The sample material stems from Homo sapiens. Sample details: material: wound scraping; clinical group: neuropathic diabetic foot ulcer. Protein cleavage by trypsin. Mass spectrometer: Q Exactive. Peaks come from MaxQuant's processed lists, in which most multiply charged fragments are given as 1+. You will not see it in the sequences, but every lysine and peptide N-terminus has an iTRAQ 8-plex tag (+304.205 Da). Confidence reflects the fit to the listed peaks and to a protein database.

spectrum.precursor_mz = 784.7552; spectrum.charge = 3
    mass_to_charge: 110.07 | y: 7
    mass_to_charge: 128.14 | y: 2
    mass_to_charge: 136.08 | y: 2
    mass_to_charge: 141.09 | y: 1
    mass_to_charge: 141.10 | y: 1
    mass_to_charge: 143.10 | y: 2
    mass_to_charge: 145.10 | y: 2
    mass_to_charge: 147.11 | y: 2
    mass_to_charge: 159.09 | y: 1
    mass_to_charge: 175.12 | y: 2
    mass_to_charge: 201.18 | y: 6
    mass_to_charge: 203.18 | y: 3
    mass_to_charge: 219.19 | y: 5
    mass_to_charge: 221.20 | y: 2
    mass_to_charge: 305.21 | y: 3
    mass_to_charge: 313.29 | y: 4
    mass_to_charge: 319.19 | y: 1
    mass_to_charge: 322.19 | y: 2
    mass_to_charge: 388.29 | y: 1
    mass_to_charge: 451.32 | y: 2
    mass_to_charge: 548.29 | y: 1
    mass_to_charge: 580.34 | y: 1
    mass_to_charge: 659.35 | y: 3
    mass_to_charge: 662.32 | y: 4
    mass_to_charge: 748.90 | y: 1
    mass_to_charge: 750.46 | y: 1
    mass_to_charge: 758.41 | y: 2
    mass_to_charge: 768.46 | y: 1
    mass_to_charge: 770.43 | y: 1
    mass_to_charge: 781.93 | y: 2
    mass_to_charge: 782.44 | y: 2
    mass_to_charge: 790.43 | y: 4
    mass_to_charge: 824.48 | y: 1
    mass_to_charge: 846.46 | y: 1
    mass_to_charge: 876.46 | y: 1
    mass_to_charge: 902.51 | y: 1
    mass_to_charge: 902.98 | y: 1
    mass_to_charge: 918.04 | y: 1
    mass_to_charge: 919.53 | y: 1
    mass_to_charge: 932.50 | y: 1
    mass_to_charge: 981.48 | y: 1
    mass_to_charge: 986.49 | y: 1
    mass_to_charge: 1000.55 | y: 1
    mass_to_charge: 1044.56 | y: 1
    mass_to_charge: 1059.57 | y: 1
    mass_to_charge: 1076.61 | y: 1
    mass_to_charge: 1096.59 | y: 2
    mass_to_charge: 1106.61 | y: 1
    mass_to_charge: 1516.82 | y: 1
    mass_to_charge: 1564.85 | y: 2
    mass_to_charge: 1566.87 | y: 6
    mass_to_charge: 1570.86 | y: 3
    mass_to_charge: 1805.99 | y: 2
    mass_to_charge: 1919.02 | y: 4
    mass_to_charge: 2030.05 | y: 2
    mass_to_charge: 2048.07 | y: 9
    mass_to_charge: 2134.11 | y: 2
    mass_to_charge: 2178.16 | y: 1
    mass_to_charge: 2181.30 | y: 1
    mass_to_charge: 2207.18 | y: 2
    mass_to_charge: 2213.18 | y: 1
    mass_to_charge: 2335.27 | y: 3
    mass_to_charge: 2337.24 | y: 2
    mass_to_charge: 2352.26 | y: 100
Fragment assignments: immonium Y 136.08; y(1) 175.12; tag ion 305.21; b(2) 548.29; y(6)-NH3 768.46; y(12)²⁺ 781.93; b(4) 790.43; y(13)²⁺ 846.46; y(14)²⁺ 902.98; b(6) 1000.55; y(8)-NH3 1059.57; y(8) 1076.61; y(15) 1919.02; b(15) 2178.16; parent 2352.26
Suggested sequence: Q(deam)NLEPLFEQYINNLRR (confidence 0.50) / QN(deam)LEPLFEQYINNLRR (confidence 0.30)
Precursor neutral mass: 2351.244 Da